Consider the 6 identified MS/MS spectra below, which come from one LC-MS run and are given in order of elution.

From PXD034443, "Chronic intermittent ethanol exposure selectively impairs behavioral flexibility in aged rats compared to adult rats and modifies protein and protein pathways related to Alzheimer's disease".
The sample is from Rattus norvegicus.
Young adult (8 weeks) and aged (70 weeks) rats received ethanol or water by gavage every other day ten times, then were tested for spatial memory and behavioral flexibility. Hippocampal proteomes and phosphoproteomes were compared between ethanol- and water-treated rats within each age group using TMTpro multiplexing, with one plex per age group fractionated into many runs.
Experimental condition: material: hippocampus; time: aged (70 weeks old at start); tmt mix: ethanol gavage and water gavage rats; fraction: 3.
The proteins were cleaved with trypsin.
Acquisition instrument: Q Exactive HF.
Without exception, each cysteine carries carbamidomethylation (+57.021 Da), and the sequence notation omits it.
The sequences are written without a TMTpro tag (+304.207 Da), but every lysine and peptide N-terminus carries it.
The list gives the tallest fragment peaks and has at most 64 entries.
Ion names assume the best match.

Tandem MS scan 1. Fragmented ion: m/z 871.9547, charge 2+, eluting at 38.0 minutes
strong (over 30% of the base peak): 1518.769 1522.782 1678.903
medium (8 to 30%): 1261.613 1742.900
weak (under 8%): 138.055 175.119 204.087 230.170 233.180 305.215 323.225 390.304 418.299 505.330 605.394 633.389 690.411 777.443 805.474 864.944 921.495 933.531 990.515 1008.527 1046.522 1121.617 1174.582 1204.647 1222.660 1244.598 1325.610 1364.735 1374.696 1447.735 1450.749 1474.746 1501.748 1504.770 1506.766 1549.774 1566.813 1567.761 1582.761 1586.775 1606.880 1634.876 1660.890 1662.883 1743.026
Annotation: 175.12 [y1]; 305.22 [tag ion]; 390.30 [a1]; 418.30 [b1]; 505.33 [b2]; 605.39 [a3]; 633.39 [b3]; 690.41 [b4]; 777.44 [b5]; 921.50 [b7]; 990.52 [b8-H2O]; 1008.53 [b8]; 1046.52 [y12-CH4SO]; 1121.62 [b9]; 1174.58 [y13-CH4SO]; 1204.65 [b10-H2O]; 1222.66 [b10]; 1261.61 [y14-CH4SO]; 1325.61 [y14]; 1364.74 [b12]; 1742.90 [precursor]
Best match: LSQGSGSSITAAGM[Oxidation]R (90%)
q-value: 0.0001

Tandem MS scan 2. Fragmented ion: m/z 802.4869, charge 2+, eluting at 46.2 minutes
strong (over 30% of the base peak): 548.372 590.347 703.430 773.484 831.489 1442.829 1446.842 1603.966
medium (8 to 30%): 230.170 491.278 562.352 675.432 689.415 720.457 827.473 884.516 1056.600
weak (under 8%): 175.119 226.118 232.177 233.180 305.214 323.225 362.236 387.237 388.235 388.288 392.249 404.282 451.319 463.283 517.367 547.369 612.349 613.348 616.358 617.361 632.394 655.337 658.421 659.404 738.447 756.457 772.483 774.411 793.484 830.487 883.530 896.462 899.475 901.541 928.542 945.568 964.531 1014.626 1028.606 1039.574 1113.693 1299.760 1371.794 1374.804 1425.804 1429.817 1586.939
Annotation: 226.12 [int(QP)]; 305.21 [tag ion]; 362.24 [b1]; 451.32 [y1]; 463.28 [a2]; 491.28 [b2]; 548.37 [y2]; 562.35 [a3]; 590.35 [b3]; 658.42 [y3-H2O]; 659.40 [y3-NH3]; 675.43 [a4]; 703.43 [b4]; 756.46 [y4-NH3]; 773.48 [y4]; 793.48 [precursor-H2O^2]; 831.49 [b5]; 884.52 [y5-NH3]; 901.54 [y5]; 928.54 [b6]; 1014.63 [y6]; 1028.61 [a7]; 1039.57 [b7-NH3]; 1056.60 [b7]; 1113.69 [y7]; 1603.97 [precursor]
Best match: GEVLQPQPK (99%)
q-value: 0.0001

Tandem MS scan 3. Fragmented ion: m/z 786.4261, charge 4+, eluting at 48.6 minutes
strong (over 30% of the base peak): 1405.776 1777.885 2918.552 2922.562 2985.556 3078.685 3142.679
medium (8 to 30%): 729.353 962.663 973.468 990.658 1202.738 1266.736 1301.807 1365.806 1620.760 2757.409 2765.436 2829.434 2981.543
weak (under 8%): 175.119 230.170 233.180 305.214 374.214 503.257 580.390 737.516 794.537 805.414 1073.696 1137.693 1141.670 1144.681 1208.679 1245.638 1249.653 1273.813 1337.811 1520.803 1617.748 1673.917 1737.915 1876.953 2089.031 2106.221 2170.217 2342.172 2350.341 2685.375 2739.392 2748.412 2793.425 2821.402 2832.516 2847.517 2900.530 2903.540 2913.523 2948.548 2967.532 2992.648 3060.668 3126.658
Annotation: 175.12 [y1]; 305.21 [tag ion]; 374.21 [y3]; 503.26 [y4]; 729.35 [y6]; 737.52 [b1]; 794.54 [b2]; 805.41 [int(PCDK)]; 962.66 [a4]; 973.47 [y8]; 990.66 [b4]; 1073.70 [b5-CH4SO]; 1137.69 [b5]; 1202.74 [b6-CH4SO]; 1266.74 [b6]; 1301.81 [b7-CH4SO]; 1337.81 [a7]; 1365.81 [b7]; 1405.78 [y9]; 1520.80 [y10]; 1673.92 [b10-CH4SO]; 1737.92 [b10]; 1777.89 [y12]; 1876.95 [y13]; 2089.03 [y15-CH4SO]; 2106.22 [b11-CH4SO]; 2170.22 [b11]; 2342.17 [y18-CH4SO]; 2350.34 [b13-CH4SO]; 3142.68 [precursor]
Best match: KGPVM[Oxidation]EVPCDKPFPEEQAR (99%)
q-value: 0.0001

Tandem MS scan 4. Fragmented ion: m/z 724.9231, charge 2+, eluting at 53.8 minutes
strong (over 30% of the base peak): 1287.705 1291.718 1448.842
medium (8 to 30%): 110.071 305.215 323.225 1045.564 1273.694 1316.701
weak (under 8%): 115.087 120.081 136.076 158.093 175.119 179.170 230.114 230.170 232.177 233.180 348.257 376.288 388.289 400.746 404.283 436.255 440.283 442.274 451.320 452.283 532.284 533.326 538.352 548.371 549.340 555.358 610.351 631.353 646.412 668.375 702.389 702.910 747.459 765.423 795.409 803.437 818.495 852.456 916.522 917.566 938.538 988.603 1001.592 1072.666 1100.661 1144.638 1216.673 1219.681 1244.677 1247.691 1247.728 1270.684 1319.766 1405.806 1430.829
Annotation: 158.09 [y1-NH3]; 175.12 [y1]; 305.22 [tag ion]; 376.29 [a1]; 404.28 [b1]; 532.28 [y5]; 533.33 [b2]; 631.35 [y6]; 646.41 [b3]; 702.39 [y7]; 747.46 [b4]; 803.44 [y8]; 818.50 [b5]; 916.52 [y9]; 917.57 [b6]; 988.60 [b7]; 1045.56 [y10]; 1448.84 [precursor]
Best match: VEITAVATQGR (90%)
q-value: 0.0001

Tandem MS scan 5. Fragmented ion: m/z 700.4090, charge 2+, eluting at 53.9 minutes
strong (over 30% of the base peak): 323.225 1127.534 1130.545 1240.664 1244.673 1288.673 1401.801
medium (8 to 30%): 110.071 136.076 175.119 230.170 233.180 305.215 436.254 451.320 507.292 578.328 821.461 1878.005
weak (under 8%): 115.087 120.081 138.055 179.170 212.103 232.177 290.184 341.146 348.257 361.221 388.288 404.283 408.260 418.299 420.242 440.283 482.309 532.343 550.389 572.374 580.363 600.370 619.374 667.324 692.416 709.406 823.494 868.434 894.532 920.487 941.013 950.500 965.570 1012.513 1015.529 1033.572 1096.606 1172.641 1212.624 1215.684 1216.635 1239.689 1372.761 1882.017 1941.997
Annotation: 305.22 [tag ion]; 408.26 [a1]; 436.25 [b1]; 451.32 [y1]; 507.29 [b2]; 578.33 [b3]; 580.36 [y2]; 709.41 [y3]
Best match: MAALEEK (90%)
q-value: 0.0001

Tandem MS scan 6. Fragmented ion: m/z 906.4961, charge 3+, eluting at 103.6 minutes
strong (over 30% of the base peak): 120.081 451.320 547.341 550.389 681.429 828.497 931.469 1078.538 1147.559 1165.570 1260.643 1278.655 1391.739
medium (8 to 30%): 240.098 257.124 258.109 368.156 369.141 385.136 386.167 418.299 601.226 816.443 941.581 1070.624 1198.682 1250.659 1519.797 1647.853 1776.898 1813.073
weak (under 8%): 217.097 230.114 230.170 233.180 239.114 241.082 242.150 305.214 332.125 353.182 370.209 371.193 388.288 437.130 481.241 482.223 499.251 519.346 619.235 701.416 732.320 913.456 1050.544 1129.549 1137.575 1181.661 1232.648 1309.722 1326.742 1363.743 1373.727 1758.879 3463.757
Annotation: 120.08 [immonium F]; 230.11 [int(QE-CO)]; 240.10 [int(QE-H2O)]; 242.15 [int(IQ)]; 257.12 [int(QQ)]; 258.11 [int(QE)]; 305.21 [tag ion]; 353.18 [int(QEI-H2O)]; 368.16 [int(QQE-H2O)]; 370.21 [int(IQQ)]; 371.19 [int(QEI)]; 385.14 [int(PGDD)]; 386.17 [int(QQE)]; 418.30 [b1]; 451.32 [y1]; 499.25 [int(IQQE)]; 519.35 [a2]; 547.34 [b2]; 550.39 [y2]; 619.24 [int(PGDDFS)]; 681.43 [y3]; 701.42 [b4]; 816.44 [b5]; 828.50 [y4]; 913.46 [b6-H2O]; 931.47 [b6]; 941.58 [y5]; 1050.54 [a7]; 1070.62 [y6]; 1078.54 [b7]; 1137.58 [a8]; 1147.56 [b8-H2O]; 1165.57 [b8]; 1181.66 [y7-NH3]; 1198.68 [y7]; 1250.66 [a9]; 1260.64 [b9-H2O]; 1278.66 [b9]; 1309.72 [y8-NH3]; 1326.74 [y8]; 1363.74 [a10]; 1373.73 [b10-H2O]; 1391.74 [b10]; 1519.80 [b11]; 1647.85 [b12]; 1758.88 [b13-H2O]; 1776.90 [b13]
Best match: LEPGDDFSLIQQEIFMVK (99%)
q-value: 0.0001